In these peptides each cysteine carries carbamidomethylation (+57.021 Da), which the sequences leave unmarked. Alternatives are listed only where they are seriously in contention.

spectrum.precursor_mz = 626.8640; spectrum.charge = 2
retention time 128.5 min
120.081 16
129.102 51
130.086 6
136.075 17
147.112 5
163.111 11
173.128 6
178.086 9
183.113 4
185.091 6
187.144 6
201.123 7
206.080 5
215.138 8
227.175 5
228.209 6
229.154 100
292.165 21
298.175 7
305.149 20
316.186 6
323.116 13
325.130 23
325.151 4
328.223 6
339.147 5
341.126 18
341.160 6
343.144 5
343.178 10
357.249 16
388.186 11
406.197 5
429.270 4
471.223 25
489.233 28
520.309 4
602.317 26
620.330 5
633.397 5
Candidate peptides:
#1 (ac)-YVTTLLYKPI	0.90
Modifications: acetylation on the N-terminus | Molecular formula: C62H97N11O16 | Monoisotopic mass: 1251.7115 Da | Precursor mass error: +1.6 ppm | Explained intensity: 61% | Backbone bonds with an ion: 7 of 9 | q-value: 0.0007 | Measured neutral mass: 1251.713 Da
Peaks accounted for:
  229.15 y_2
  489.23 b_4-H2O
  602.32 b_5-H2O
  292.17 internal-YK
  305.15 b_2
  136.08 imm(Y)
  357.25 y_3
  388.19 b_3-H2O
  178.09 a_1
  215.14 internal-TL
  298.18 internal-TTL-H2O
  201.12 internal-VT
  187.14 internal-TL-CO
  328.22 internal-TLL
  173.13 internal-VT-CO
  316.19 internal-TTL
  206.08 b_1
  227.18 internal-LL
  633.40 y_5
  406.20 b_3
  620.33 b_5
  183.11 internal-VT-H2O
  429.27 internal-TTLL
  520.31 y_4

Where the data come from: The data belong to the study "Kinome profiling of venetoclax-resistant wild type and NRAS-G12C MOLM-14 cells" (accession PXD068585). Origin (species): Homo sapiens. Conditions of this sample: strain: MOLM-14; material: cells; genotype: NRAS G12C; extract: multiplexed kinase inhibitor bead enrichment. The digest was prepared with trypsin. Fragmentation was carried out by HCD, with Q Exactive HF as the instrument.